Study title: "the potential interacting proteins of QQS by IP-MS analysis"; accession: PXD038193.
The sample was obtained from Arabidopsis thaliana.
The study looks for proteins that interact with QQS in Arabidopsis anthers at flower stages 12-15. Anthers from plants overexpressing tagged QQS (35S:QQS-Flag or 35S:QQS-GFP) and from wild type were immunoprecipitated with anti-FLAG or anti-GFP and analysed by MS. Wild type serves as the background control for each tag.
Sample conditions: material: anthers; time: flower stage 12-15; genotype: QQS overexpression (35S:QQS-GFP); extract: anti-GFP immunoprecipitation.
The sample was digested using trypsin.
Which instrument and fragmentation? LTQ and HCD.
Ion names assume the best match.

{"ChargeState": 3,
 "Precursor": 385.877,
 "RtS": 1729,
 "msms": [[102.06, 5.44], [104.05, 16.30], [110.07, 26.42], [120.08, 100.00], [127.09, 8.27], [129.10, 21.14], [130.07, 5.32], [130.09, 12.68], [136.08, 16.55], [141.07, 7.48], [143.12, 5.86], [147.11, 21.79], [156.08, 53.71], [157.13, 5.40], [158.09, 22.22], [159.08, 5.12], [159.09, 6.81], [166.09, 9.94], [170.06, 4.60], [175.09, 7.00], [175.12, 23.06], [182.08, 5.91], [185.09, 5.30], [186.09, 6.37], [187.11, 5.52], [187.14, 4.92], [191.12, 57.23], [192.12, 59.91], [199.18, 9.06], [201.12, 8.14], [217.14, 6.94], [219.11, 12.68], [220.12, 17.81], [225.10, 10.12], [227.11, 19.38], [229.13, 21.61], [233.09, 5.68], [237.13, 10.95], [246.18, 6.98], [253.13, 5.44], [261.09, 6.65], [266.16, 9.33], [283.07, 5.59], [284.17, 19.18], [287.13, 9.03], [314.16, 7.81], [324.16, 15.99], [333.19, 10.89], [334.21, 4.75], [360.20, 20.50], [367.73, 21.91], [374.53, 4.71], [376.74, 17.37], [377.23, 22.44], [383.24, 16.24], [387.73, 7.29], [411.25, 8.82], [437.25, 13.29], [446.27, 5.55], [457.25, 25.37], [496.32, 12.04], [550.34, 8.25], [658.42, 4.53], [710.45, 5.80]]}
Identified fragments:
y1+ +K	147.11
y2+ +H	284.17
y3+ +V	383.24
y3++	192.12
y4+ +L	496.32
y6+ +TL	710.45
b2+ +NA	186.09
y1-H2O+	129.10
y1-NH3+	130.09
y2-H2O+	266.16
y7-H2O++	411.25
a2+	158.09
imm. E	102.06
imm. M	104.05
imm. H	110.07
First choice: NAMETLLVHK
Confidence in the match: 99%
Elemental formula: C50H86N14O15S
Monoisotopic mass: 1154.6118 Da
Backbone bonds with an ion: 6 of 9
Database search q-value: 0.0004
Termini: one end was not made by the enzyme
Stretches of unproven order: N1-A2, M3-E4, T5-L6